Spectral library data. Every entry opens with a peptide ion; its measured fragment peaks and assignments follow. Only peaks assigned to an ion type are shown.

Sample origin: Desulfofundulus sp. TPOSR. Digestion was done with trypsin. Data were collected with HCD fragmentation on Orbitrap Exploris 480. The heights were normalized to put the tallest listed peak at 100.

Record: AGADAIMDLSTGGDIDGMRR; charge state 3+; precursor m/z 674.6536
* [101.072] 5 = a2
* [129.067] 19 = b2
* [175.120] 7 = y1
* [185.130] 3 = internal-AI
* [187.072] 4 = internal-AD
* [200.104] 10 = b3
* [244.095] 9 = internal-GAD
* [258.110] 6 = internal-ADA
* [287.136] 3 = a4
* [297.121] 4 = b4-H2O
* [315.132] 24 = b4
* [358.174] 7 = a5
* [360.161] 3 = internal-IMD
* [368.157] 4 = b5-H2O
* [374.202] 6 = y6(2+)
* [386.169] 21 = b5
* [471.259] 7 = a6
* [499.257] 5 = b6
* [519.284] 22 = y4
* [539.261] 6 = y10(2+)
* [582.778] 14 = y11(2+)
* [639.320] 40 = y12(2+)
* [696.834] 34 = y13(2+)
* [747.399] 6 = y6
* [753.344] 3 = y14-H2O(2+)
* [753.851] 3 = y14-H2O(2+) M+1
* [762.355] 100 = y14(2+)
* [818.898] 54 = y15(2+)
* [854.417] 31 = y16(2+)
* [903.423] 3 = y17-NH3(2+)
* [911.930] 26 = y17(2+)
* [947.447] 8 = y18(2+)
* [959.444] 3 = y9-NH3
* [975.961] 6 = y19(2+)
* [976.464] 9 = y9
* [1060.497] 3 = y10-NH3
* [1147.515] 3 = y11-NH3
Posterior probability: 0.99